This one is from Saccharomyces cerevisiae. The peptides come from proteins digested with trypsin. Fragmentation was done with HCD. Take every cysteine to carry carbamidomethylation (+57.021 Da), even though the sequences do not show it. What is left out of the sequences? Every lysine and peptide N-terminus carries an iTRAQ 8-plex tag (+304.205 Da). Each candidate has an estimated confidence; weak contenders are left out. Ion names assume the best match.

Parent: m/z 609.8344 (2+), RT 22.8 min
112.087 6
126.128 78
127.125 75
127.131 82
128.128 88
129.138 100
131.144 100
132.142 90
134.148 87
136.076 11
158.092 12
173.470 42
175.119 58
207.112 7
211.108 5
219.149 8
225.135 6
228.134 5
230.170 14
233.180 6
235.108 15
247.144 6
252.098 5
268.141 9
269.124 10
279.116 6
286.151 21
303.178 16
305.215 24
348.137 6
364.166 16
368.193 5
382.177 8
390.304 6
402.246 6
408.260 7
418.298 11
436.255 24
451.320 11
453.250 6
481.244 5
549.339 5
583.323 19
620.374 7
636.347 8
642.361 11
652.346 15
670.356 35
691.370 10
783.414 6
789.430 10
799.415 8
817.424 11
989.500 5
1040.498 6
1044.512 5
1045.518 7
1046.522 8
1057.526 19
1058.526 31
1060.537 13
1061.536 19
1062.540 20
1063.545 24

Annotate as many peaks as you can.
175.119 is y1, 303.178 is y2, 402.246 is y3, 636.347 is y5, 783.414 is y6, 436.255 is b1, 583.323 is b2, 670.356 is b3, 817.424 is b4, 158.092 is y1-NH3, 286.151 is y2-NH3, 652.346 is b3-H2O, 799.415 is b4-H2O, 408.260 is a1, 642.361 is a3, 789.430 is a4, 112.087 is imm R-NH3, 305.215 is intact tag

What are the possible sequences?
MFSFVQR - 99%

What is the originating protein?
Signal peptidase complex subunit 3 (SPC3, Q12133), residues 1 to 7.

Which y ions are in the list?
y1, y2, y3, y5 and y6.